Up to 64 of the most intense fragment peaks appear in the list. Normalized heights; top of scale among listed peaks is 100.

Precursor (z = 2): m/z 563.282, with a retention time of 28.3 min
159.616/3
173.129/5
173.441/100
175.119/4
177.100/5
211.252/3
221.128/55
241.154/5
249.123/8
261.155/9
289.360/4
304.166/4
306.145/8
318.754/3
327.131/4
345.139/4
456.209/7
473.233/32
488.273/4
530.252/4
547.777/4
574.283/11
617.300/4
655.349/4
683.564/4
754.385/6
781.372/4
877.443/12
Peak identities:
mz,ion
221.13,a2+
473.23,y4+
877.44,y8+
574.28,y5+
261.16,y2+
306.15,b3+
249.12,b2+
456.21,y4-NH3+
304.17,GFV internal
327.13,PDN internal
Proposed peptide: TFGFVTPDNK
P(correct): 99%
Formula: C52H76N12O16
Share of listed intensity explained: 47%
Cleavages seen: 5 of 9
Protein: Ribonuclease R (rnr, Q185A2)
Observed mass: 1124.549 Da
Order not shown by the fragments: T1-F2, F4-V5, P7-D8, N9-K10

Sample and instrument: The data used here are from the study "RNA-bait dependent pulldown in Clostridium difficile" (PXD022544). Sample from Clostridioides difficile 630. Recorded for this sample: strain: 630; material: cell lysate; extract: RNA-bait pull-down eluate (streptavidin beads). Protease for the digest: trypsin. Tandem mass spectra were obtained on Orbitrap Fusion by means of HCD fragmentation.